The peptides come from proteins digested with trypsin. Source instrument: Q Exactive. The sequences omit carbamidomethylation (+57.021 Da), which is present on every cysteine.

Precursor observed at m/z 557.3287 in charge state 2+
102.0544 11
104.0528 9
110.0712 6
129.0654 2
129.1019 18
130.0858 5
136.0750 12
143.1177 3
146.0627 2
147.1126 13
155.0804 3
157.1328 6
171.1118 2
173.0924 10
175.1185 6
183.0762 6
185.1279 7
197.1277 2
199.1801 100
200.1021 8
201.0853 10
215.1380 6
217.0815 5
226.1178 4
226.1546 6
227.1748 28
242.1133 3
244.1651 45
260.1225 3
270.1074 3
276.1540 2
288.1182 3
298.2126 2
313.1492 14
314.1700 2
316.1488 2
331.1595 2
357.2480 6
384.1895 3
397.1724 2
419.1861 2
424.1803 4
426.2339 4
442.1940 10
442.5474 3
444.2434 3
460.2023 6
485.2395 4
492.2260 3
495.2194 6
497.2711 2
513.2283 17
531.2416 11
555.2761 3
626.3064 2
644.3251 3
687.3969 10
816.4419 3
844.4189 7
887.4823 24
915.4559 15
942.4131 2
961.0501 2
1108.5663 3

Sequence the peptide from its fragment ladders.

The precursor m/z of 557.3287 at charge 2+ translates to a neutral mass of 1112.643 Da.

y ions in order from the C-terminus, measured from water plus a proton (19.018):
y1 147.1126: +128.0948 = K
y2 244.1651: +97.0525 = P
y3 357.2480: +113.0829 = L/I
y 687.3969: +330.1489 = an unresolved gap
y 816.4419: +129.0450 = E
y 887.4823: +71.0404 = A
The last y ion falls 226.17 short of MH+, which corresponds to maybe L/I + L/I

b series, N-terminal residue first, counted from a proton (1.007):
b2 227.1748: +226.1675 = maybe L/I + L/I
b3 298.2126: +71.0378 = A

From these steps alone: [226.1675]AE[330.1489]LPK. Each L may be isoleucine.

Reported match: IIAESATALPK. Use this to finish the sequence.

- II: calculated 226.168, observed 226.1675
- SATA: calculated 330.154, observed 330.1489
Total: 1112.644 Da calculated, 1112.643 Da from the precursor.

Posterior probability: 99%
Annotated peaks: 102.0544 E immonium, 129.1019 y1-H2O, 130.0858 y1-NH3, 147.1126 y1, 155.0804 AT-H2O internal, 157.1328 IA-CO internal, 173.0924 AT internal, 183.0762 AE-H2O internal, 185.1279 IA internal, 199.1801 a2, 201.0853 AE internal, 217.0815 ES internal, 226.1546 y2-H2O, 227.1748 b2, 242.1133 SAT-H2O internal, 244.1651 y2, 260.1225 SAT internal, 270.1074 AES-H2O internal, 288.1182 AES internal, 298.2126 b3, 314.1700 IAE internal, 331.1595 SATA internal, 357.2480 y3, 444.2434 y9²⁺, 687.3969 y7, 816.4419 y8, 887.4823 y9